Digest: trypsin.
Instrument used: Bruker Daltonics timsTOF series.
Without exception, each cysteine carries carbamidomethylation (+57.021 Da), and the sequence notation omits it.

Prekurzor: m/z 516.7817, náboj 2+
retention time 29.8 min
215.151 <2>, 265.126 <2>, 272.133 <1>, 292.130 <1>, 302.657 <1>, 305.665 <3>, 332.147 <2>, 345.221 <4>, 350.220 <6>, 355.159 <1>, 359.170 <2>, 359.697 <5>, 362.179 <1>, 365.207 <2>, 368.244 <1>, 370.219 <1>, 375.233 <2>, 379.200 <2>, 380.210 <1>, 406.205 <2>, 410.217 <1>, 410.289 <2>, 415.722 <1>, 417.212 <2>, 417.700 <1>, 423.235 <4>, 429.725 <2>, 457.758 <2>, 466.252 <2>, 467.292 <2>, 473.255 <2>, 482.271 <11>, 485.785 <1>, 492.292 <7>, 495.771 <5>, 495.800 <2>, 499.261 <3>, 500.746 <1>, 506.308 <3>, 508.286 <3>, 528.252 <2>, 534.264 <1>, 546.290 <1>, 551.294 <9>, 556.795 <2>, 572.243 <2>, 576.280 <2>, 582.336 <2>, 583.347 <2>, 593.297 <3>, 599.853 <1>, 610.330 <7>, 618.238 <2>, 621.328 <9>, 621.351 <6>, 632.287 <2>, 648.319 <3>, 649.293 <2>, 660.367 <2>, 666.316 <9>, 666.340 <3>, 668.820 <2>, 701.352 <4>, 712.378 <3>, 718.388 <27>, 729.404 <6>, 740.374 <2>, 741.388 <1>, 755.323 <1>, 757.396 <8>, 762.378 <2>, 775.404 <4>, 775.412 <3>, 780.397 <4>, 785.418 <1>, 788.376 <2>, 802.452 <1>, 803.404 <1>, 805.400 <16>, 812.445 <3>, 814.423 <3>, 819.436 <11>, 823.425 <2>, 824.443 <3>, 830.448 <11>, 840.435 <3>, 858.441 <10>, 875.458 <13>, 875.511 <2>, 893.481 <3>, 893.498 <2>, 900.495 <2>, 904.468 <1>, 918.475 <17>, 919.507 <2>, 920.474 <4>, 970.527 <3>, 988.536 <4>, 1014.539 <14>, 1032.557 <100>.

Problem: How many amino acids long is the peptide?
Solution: It contains 8 residues.

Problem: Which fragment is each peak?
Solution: 305.665 [b5^2], 350.220 [b3-NH3], 379.200 [b6^2], 406.205 [y3-NH3], 423.235 [y3], 429.725 [b7^2], 482.271 [b4], 534.264 [y4-NH3], 551.294 [y4], 582.336 [a5], 593.297 [b5-NH3], 610.330 [b5], 648.319 [y5-H2O], 649.293 [y5-NH3], 666.316 [y5], 729.404 [a6], 740.374 [b6-NH3], 757.396 [b6], 805.400 [y6-NH3], 830.448 [a7], 840.435 [b7-H2O], 858.441 [b7], 918.475 [y7-NH3], 1032.557 [p]

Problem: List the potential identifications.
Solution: PLRDQFTR
Chance of being right: 0.95

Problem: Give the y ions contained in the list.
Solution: y3, y4 and y5.

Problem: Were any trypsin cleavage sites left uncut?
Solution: The number of missed sites is 1: after R3.